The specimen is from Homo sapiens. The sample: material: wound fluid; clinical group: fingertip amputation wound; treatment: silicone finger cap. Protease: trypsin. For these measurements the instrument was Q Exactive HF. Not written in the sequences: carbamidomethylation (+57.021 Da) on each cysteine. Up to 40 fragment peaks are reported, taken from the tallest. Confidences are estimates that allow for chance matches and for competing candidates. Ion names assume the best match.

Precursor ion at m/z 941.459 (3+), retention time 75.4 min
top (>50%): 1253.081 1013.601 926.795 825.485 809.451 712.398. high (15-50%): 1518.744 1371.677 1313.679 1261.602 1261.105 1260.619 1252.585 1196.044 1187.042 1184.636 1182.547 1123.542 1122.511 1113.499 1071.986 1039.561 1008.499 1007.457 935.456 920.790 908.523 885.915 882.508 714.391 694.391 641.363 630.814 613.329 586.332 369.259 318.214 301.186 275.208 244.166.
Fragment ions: no ion series assigned
Leading candidate: not identified
Neutral mass: 2821.355 Da